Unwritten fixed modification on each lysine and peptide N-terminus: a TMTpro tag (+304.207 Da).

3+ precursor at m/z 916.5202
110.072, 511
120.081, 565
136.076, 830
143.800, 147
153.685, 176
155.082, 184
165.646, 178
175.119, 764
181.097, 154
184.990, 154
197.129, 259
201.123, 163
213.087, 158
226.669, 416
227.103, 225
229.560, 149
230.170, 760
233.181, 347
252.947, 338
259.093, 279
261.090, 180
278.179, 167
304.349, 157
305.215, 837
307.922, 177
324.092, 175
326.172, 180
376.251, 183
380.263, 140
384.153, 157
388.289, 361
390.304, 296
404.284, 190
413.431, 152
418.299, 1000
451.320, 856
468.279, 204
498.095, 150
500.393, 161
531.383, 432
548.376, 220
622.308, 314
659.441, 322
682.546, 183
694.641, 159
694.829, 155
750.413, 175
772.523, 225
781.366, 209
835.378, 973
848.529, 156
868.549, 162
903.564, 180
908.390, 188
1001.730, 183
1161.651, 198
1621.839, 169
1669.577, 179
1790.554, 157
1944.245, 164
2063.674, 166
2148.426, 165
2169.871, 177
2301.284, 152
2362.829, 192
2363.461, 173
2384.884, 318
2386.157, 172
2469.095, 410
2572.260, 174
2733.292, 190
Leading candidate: LIQLMEEIM[+15.9949]AEKENK
Confidence in the match: 99%
Mods: oxidation on M9 | Calculated mass: 2746.5431 Da | Bonds covered: 8 of 14 | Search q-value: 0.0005 | Source protein: Probable ATP-dependent RNA helicase DDX17 (DDX17, Q92841) | Protein positions: 406-420 | Species: Homo sapiens | Precursor neutral mass: 2746.539 Da
Peak annotations:
305.215  cleaved tag
390.304  a(1)+
418.299  b(1)+
451.320  y(1)+
531.383  b(2)+
659.441  b(3)+
772.523  b(4)+
903.564  b(5)+
1161.651  b(7)+
1621.839  b(11)+

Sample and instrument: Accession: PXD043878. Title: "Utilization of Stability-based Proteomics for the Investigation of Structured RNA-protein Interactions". Sample from Homo sapiens. Sample conditions: strain: LNCaP; material: nuclear lysate. Protein cleavage by trypsin. Fragment spectra were generated by HCD and measured on Orbitrap Exploris 480.